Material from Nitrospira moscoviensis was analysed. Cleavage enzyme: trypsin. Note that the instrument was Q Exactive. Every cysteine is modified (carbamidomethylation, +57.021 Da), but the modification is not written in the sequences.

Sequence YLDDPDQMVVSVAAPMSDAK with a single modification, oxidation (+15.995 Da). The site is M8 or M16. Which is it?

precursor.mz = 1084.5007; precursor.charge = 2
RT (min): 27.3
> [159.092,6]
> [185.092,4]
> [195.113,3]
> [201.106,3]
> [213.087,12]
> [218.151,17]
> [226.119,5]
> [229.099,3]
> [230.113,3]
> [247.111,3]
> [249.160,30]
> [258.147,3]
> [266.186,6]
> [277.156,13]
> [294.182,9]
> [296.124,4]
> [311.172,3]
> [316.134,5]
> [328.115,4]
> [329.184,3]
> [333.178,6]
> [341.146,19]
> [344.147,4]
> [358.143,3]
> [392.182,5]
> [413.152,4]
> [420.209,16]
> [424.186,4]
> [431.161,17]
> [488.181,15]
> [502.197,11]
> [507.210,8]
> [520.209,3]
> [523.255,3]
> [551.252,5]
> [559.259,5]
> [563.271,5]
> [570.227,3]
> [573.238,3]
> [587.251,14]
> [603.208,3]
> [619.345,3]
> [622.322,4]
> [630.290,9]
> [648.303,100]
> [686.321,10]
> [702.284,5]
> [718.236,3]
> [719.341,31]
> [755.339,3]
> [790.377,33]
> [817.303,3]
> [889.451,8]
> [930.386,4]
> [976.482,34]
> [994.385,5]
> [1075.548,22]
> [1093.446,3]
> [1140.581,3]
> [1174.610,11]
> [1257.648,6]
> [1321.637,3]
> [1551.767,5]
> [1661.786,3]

When tested against y6 at 648.303, y8 at 790.377 and y10 at 976.482, the placement at M8 holds and the placement at M16 does not. The modification resides on M8; written in full, YLDDPDQM[Oxidation]VVSVAAPMSDAK.

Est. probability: 99%
Assigned peaks: 218.151 (y2), 333.178 (y3), 420.209 (y4), 551.252 (y5), 648.303 (y6), 719.341 (y7), 790.377 (y8), 889.451 (y9), 976.482 (y10), 1075.548 (y11), 1174.610 (y12), 1661.786 (y16), 277.156 (b2), 392.182 (b3), 507.210 (b4), 994.385 (b8), 1093.446 (b9), 630.290 (y6-H2O), 1257.648 (y13-CH4SO), 930.386 (b8-CH4SO), 249.160 (a2), 185.092 (int(DP-CO)), 201.106 (int(PM-CO)), 213.087 (int(DP)), 229.099 (int(PM)), 247.111 (int(M[Oxidation]V)), 258.147 (int(SVA)), 316.134 (int(PMS)), 328.115 (int(DDP)), 329.184 (int(SVAA)), 341.146 (int(PDQ)), 344.147 (int(LDD)), 431.161 (int(PMSD)), 488.181 (int(PDQM[Oxidation])), 502.197 (int(PMSDA)), 587.251 (int(PDQM[Oxidation]V)), 686.321 (int(PDQM[Oxidation]VV))